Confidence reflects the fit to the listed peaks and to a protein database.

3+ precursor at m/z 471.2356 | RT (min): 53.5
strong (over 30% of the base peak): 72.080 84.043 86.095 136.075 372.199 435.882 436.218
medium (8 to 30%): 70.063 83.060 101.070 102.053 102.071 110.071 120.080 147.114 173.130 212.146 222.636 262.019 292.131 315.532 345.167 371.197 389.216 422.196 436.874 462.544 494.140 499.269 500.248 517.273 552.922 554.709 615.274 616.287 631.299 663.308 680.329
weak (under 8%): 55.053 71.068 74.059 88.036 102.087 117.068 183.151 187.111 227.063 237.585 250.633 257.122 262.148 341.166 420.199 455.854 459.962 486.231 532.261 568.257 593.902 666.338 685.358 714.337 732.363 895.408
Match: QFLEDVYQQNK (90%)
Formula: C63H94N16O21
Monoisotopic mass: 1410.6779 Da
Precursor mass error: +5.0 ppm
Matched intensity: 48%
Bond coverage: 4 of 10
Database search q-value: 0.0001
Protein: Poly(3-hydroxyalkanoate) polymerase subunit PhaC (phaC, I3R9Z4)
Residues: 265-275
Protein's organism: Haloferax mediterranei
What each peak is:
imm(V): 72.08
y1^2+: 74.06
imm(E-H2O): 84.04
imm(L/I): 86.10
a1: 101.07
imm(F): 120.08
imm(Y): 136.08
y1: 147.11
internal QQ: 257.12
b3-NH3: 372.20
b3: 389.22
b4-H2O: 500.25
y4: 517.27
b5-H2O: 615.27
y5-NH3: 663.31
y5: 680.33
b6-H2O: 714.34
b6: 732.36
b7: 895.41

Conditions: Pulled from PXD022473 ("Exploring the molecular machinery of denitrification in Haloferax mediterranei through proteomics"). Origin (species): Haloferax mediterranei ATCC 33500. Sample conditions: strain: R-4 (ATCC 33500); material: membrane fraction (detergent micelles); genotype: wild type; treatment: anaerobic with 50 mM nitrate (denitrifying); time: 6 days anaerobic incubation; medium: 20% salt water with 0.5% yeast extract; extract: Triton X-100 solubilised membrane proteins; method: reversed-phase peptide LC, positive ESI QTOF, Auto MS/MS. The proteins were cleaved with trypsin. Fragmented by CID.